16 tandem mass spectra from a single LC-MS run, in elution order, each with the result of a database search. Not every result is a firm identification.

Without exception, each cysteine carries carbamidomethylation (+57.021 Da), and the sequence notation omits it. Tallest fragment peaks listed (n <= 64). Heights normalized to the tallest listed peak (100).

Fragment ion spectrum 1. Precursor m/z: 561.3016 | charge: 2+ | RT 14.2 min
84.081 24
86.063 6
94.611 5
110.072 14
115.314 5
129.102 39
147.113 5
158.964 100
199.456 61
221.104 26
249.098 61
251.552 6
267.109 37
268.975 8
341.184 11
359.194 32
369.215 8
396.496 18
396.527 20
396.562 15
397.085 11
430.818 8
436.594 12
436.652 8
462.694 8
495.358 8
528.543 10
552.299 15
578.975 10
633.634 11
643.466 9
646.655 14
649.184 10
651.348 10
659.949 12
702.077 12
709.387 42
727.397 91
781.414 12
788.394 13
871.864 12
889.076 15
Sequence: EHKPLGTPDK
How sure: 60%
Observed mass: 1120.589 Da
Interpreted peaks: y(7) = 727.397; b(2)-H2O = 249.098; y(7)-H2O = 709.387; y(1)-H2O = 129.102; b(2) = 267.109; y(3) = 359.194; immonium K-NH3 = 84.081; parent-H2O(2+) = 552.299; immonium H = 110.072; y(3)-H2O = 341.184; internal PLGT = 369.215; y(1) = 147.113

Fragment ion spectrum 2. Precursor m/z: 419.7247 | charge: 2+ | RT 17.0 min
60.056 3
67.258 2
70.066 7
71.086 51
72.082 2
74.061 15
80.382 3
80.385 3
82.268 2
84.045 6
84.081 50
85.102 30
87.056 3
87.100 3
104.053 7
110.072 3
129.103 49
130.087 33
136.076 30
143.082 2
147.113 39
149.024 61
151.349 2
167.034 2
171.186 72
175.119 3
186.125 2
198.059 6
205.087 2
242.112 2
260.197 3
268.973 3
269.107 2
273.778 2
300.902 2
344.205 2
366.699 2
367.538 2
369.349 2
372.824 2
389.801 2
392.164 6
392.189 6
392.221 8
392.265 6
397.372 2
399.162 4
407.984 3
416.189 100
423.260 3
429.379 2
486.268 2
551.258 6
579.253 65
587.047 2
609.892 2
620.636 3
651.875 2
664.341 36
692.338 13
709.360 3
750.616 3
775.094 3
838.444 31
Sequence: no confident match
Observed mass: 837.435 Da

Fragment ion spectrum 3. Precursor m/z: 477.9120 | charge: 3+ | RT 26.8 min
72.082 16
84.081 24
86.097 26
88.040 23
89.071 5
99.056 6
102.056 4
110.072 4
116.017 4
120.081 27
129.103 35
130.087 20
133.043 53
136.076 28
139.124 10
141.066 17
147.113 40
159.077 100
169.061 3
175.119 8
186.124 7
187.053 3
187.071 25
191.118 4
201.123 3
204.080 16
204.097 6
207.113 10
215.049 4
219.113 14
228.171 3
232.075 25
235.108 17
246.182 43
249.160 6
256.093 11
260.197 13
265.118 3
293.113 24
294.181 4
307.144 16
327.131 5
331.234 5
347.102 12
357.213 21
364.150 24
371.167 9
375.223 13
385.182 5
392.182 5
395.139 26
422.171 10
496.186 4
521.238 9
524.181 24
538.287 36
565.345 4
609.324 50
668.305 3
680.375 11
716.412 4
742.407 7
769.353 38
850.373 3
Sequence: no confident match
Observed mass: 1430.714 Da
Seems to contain ions of: DACAYEVK [z=2] - y(1) = 147.113; b(2) = 187.071; y(2) = 246.182; b(3) = 347.102; y(3) = 375.223; y(4) = 538.287; y(5) = 609.324; y(6) = 769.353

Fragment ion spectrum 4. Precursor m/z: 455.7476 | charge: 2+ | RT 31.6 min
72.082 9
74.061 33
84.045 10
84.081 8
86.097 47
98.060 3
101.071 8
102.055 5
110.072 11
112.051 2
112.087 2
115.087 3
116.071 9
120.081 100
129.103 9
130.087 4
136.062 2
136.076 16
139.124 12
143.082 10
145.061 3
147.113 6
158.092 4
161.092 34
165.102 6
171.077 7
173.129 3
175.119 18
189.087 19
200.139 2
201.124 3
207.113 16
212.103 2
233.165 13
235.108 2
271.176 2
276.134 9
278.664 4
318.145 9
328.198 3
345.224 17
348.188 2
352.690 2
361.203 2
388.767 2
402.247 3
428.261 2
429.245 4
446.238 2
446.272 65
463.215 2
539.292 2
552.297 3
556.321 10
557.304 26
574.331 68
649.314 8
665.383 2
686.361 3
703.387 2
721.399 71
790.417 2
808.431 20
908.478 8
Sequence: unassigned
Observed mass: 909.481 Da
Seems to contain ions of: TSFQTGLR [z=2] - y(1) = 175.119; b(2) = 189.087; y(3) = 345.224; y(4) = 446.272; y(5) = 574.331; y(6) = 721.399; y(7) = 808.431

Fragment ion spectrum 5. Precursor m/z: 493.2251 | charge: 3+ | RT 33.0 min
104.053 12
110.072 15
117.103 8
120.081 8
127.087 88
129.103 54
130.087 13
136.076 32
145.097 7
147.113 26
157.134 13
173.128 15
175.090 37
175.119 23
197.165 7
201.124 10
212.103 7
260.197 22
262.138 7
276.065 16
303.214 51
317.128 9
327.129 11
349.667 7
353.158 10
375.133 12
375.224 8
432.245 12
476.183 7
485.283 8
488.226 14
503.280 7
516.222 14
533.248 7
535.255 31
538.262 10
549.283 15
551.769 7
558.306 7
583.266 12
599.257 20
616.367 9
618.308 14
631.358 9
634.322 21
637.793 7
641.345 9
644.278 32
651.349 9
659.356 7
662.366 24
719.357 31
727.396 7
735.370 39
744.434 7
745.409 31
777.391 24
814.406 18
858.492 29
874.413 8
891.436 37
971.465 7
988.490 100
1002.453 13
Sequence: unidentified
Observed mass: 1476.653 Da
Seems to contain ions of: AMGDNPNDLMDKR [z=3] - y(1) = 175.119; y(2) = 303.214; b(4) = 375.133; y(4) = 549.283; y(5) = 662.366; y(6) = 777.391; y(7) = 891.436; y(8) = 988.490

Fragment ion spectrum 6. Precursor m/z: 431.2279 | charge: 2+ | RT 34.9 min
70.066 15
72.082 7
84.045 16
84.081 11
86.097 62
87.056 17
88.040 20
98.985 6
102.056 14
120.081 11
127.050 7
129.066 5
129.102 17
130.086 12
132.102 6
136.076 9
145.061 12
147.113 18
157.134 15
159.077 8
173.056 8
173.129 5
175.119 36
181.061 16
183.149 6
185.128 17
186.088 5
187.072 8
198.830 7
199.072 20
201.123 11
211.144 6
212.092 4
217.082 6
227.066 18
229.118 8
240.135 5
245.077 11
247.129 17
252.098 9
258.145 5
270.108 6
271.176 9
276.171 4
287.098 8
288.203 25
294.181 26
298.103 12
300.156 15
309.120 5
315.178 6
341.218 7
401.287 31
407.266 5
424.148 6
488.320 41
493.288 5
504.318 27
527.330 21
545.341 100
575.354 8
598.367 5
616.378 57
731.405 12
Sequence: unknown
Observed mass: 860.441 Da
Seems to contain ions of: EDAGSLLR [z=2] - y(1) = 175.119; b(2) = 245.077; y(2) = 288.203; y(3) = 401.287; y(4) = 488.320; y(5) = 545.341; y(6) = 616.378; y(7) = 731.405

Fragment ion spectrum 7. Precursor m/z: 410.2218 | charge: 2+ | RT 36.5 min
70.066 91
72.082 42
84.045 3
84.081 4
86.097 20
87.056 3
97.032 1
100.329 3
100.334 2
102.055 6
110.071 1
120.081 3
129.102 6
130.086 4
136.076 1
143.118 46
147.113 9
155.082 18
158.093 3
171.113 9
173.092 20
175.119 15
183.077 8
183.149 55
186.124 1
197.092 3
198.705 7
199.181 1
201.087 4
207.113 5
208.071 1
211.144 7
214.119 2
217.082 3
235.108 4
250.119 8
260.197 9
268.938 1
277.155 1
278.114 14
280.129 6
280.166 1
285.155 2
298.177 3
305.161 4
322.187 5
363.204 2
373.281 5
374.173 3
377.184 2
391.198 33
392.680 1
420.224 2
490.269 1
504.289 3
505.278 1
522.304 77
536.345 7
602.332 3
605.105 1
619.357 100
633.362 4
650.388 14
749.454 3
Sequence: EAPISFR
How sure: 55%
Observed mass: 818.429 Da
Interpreted peaks: y(5) = 619.357; immonium P = 70.066; y(4) = 522.304; internal PI-CO = 183.149; a(2) = 173.092; immonium L/I = 86.097; y(1) = 175.119; b(2)-H2O = 183.077; internal PI = 211.144; b(3)-H2O = 280.129; a(1) = 102.055; internal SF-CO = 207.113; y(2) = 322.187; y(2)-NH3 = 305.161; internal SF = 235.108; b(2) = 201.087; internal PIS = 298.177; y(5)-NH3 = 602.332; y(4)-H2O = 504.289; y(1)-NH3 = 158.093; immonium E-H2O = 84.045; immonium F = 120.081; y(4)-NH3 = 505.278; internal PIS-H2O = 280.166

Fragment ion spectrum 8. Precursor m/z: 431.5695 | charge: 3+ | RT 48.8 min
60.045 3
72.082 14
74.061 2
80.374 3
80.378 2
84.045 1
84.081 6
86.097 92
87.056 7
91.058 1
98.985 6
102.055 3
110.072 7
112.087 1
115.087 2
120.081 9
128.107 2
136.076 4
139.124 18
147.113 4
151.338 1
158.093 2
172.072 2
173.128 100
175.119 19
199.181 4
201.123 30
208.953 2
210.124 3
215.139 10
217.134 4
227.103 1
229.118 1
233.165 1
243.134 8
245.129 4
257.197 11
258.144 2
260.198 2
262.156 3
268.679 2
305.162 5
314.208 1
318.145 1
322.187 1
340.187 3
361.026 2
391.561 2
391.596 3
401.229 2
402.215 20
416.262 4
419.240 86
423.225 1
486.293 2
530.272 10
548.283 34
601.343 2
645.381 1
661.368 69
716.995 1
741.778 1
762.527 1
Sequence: no peptide assigned
Observed mass: 1291.687 Da

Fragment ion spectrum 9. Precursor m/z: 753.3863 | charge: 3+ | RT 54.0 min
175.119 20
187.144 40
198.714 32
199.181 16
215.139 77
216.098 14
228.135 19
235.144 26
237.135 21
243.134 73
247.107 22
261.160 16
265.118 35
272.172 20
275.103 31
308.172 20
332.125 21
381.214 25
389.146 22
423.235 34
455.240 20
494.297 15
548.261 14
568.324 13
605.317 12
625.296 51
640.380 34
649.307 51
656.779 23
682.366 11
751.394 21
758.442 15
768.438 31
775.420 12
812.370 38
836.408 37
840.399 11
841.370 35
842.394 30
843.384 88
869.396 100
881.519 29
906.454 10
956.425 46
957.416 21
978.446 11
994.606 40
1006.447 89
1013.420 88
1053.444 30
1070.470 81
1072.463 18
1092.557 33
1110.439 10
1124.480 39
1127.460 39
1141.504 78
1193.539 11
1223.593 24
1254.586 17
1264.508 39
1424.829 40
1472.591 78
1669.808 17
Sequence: unidentified
Observed mass: 2257.137 Da
Seems to contain ions of: VHAFINCYIANSGYTNVCR [z=3] - y(1) = 175.119; b(2) = 237.135; b(3) = 308.172; b(4) = 455.240; y(4) = 548.261; b(5) = 568.324; y(5) = 649.307; b(6) = 682.366; y(6) = 812.370; b(7) = 842.394; y(7) = 869.396; y(8) = 956.425; y(9) = 1070.470; y(10) = 1141.504; y(11) = 1254.586

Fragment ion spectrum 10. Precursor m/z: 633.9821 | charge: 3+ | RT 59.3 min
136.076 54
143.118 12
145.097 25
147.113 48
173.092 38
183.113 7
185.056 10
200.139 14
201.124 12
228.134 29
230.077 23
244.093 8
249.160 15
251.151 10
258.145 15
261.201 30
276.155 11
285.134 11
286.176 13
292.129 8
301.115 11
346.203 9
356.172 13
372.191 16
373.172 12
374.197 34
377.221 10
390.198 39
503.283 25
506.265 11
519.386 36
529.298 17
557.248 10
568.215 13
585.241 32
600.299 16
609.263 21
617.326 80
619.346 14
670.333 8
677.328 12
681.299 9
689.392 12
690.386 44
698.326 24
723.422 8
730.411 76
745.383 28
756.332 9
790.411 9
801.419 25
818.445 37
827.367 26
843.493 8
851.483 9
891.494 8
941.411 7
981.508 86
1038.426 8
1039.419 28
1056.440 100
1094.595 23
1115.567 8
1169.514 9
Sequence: no confident match
Observed mass: 1898.924 Da
Seems to contain ions of: TAIYQALEMVK [z=2] - y(1) = 147.113; b(2) = 173.092; b(3) = 286.176; y(3) = 377.221; y(4) = 506.265; y(5) = 619.346; y(6) = 690.386; y(7) = 818.445; y(8) = 981.508; y(9) = 1094.595

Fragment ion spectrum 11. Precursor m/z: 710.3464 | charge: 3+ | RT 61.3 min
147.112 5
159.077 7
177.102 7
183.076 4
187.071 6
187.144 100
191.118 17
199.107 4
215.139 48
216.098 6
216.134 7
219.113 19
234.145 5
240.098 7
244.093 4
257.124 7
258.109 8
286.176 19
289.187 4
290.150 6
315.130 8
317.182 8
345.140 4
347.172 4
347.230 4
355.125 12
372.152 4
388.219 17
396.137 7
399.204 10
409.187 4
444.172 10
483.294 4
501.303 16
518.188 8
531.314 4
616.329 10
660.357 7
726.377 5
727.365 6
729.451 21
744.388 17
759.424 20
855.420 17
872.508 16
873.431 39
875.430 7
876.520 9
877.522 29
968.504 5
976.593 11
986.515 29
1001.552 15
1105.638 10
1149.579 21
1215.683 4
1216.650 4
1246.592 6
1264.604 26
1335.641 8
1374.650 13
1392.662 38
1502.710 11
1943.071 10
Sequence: unassigned
Observed mass: 2128.017 Da
Seems to contain ions of: DAQEVFPATILSK [z=2] - y(1) = 147.112; b(2) = 187.071; y(2) = 234.145; b(3) = 315.130; y(3) = 347.230; b(4) = 444.172; y(7) = 729.451; y(8) = 876.520

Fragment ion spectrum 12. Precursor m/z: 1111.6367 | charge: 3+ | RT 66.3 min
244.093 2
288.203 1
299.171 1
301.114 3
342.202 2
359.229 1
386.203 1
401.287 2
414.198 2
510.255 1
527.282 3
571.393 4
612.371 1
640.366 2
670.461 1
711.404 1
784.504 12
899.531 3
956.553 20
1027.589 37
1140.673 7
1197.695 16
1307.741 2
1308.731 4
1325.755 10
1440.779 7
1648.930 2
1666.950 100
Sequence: unassigned
Observed mass: 3331.888 Da

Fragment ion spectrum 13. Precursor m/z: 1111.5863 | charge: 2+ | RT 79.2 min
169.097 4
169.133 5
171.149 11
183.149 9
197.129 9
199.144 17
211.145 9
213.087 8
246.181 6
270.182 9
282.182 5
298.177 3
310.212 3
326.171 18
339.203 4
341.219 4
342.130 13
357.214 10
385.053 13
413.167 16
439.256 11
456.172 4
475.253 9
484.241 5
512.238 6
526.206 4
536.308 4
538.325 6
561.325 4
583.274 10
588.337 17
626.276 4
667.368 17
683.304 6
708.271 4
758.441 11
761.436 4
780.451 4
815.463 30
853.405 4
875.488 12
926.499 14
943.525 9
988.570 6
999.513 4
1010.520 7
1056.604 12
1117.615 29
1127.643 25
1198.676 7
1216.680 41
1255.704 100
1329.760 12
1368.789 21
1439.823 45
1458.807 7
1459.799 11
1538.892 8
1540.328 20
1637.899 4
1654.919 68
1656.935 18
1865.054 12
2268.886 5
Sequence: no peptide assigned
Observed mass: 2221.158 Da
Seems to contain ions of: GVNPDEAVAIGAAIQGGILGGDVK [z=2] - y(2) = 246.181; y(5) = 475.253; y(6) = 588.337; b(7) = 683.304; y(8) = 758.441; y(9) = 815.463; b(9) = 853.405; y(10) = 943.525; y(11) = 1056.604; y(12) = 1127.643; y(13) = 1198.676; y(14) = 1255.704; y(15) = 1368.789; y(16) = 1439.823; y(17) = 1538.892

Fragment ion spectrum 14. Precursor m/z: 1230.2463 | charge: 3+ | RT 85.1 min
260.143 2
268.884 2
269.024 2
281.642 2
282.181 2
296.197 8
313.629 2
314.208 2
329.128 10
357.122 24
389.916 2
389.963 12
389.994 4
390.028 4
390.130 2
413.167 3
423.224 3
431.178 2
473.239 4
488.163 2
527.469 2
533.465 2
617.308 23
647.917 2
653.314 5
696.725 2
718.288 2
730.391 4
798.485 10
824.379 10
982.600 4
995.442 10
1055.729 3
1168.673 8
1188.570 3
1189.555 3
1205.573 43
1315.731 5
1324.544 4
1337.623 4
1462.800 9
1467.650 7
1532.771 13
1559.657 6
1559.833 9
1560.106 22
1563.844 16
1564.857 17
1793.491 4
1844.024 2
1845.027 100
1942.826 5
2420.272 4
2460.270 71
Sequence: LISVEDVEYILSSHYNETEFDPLGNGNTEFEK
How sure: 60%
Observed mass: 3687.717 Da
Interpreted peaks: y(11) = 1205.573; y(7) = 824.379; y(9) = 995.442; b(3)-H2O = 296.197; y(5) = 653.314; y(3) = 423.224; b(3) = 314.208

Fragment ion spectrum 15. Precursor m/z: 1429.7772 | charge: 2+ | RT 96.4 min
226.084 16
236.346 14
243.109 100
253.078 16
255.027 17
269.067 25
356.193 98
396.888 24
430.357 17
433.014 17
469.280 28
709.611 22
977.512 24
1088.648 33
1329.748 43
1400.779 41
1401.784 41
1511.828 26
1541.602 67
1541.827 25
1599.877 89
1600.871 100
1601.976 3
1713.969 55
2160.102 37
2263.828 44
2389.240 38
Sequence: no reliable match
Observed mass: 2857.540 Da

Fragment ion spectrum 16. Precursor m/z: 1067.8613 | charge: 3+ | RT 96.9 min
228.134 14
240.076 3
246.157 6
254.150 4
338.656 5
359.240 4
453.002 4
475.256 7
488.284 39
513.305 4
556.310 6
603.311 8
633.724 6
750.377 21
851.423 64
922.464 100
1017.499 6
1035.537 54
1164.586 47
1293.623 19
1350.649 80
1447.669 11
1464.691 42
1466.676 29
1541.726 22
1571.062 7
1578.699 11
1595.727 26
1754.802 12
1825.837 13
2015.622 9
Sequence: no peptide assigned
Observed mass: 3200.562 Da
Seems to contain ions of: VIFDMTGVTALNIASAMNGEELATFDELAR [z=3] - y(2) = 246.157; y(3) = 359.240; b(4) = 475.256; y(4) = 488.284; y(5) = 603.311; y(6) = 750.377; y(7) = 851.423; y(8) = 922.464; y(10) = 1164.586; y(12) = 1350.649; y(13) = 1464.691; y(14) = 1595.727

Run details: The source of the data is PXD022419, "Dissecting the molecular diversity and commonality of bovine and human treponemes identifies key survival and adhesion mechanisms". Sample conditions: organism: Treponema phagedenis; material: cell pellet. The proteins had been digested by trypsin. Spectra were acquired on Q Exactive.